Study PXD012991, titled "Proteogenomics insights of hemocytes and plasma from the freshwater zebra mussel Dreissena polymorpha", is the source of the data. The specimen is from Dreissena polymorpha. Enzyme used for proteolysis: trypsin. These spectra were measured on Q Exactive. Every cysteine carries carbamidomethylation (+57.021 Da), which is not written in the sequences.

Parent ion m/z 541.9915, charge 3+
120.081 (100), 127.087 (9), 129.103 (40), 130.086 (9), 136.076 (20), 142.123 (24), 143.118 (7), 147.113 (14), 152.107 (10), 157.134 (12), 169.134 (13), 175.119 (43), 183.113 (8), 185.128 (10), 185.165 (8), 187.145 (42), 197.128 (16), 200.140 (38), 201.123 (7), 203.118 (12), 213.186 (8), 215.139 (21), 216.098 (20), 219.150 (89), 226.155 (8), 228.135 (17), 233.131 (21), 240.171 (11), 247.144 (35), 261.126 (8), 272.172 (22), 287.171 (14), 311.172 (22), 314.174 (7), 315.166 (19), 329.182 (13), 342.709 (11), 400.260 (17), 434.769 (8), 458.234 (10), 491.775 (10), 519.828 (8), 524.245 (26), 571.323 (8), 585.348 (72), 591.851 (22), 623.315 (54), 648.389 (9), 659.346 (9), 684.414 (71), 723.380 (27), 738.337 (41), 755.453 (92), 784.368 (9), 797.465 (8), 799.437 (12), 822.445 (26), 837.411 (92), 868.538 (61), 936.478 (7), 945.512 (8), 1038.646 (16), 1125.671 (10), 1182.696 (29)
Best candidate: LTNLGSGLLAVGQKPR (0.99)
Molecular formula: C71H126N22O21 | Mass error: +3.6 ppm | Matched intensity: 40% | Protein match: long-chain-fatty-acid--CoA ligase (DPMN_141813, A0A9D4GAP9) | Protein's organism: Dreissena polymorpha | Observed mass: 1622.953 Da | Order not shown by the fragments: L1-T2, G7-L8, G12-K14
Peak assignments:
755.45  y7
585.35  y5
684.41  y6
868.54  y8
175.12  y1
187.15  a2
1182.70  y12
591.85  y12^2+
272.17  y2
311.17  b3-H2O
215.14  b2
315.17  int LGSG
228.14  int AVG
197.13  b2-H2O
1038.65  y10
329.18  b3
342.71  y6^2+
1125.67  y11
648.39  y13^2+
519.83  y10^2+
434.77  y8^2+
Probably co-isolated: FVVDVGYER/2 at m/z 542.28, with b2 247.14, y4 524.25, y5 623.32, y6 738.34, y7 837.41, y8 936.48